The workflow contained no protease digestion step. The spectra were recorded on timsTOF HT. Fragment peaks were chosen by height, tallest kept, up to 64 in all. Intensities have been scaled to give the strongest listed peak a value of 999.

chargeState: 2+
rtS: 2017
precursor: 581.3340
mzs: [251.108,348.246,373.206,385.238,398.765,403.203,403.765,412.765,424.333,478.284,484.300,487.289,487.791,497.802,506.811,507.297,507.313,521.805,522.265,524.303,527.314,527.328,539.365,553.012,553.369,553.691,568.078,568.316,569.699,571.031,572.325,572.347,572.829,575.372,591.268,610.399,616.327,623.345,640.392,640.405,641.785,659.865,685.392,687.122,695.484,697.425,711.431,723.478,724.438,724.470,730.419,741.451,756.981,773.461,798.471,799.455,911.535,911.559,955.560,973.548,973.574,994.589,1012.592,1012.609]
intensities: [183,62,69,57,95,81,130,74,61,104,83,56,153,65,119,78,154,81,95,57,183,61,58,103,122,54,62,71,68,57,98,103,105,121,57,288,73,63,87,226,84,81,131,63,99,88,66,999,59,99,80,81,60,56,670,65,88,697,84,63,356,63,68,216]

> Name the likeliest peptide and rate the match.
TSPKLITGLTM - 99%

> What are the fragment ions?
251.108 y2 | 403.203 y4-H2O | 478.284 y9-H2O++ | 487.289 y9++ | 497.802 b10-H2O++ | 506.811 b10++ | 521.805 y10-H2O++ | 522.265 y5 | 527.314 b5 | 553.369 int(PKLIT) | 572.325 p-H2O++ | 572.829 p-NH3++ | 640.405 b6 | 724.438 b7-NH3 | 730.419 y7-H2O | 741.451 b7 | 798.471 b8 | 911.559 b9 | 955.560 y9-H2O | 973.574 y9 | 994.589 b10-H2O | 1012.609 b10

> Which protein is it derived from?
NADH-ubiquinone oxidoreductase chain 4 (Mtnd4, P03911), residues 449 to 459.

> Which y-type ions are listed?
y2, y5 and y9.

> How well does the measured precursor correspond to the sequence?
The error is +5.1 ppm relative to the theoretical m/z of 581.3310.

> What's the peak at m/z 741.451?
The peak at m/z 741.451 belongs to b7, i.e. the first 7 residues (TSPKLIT), charge 1+.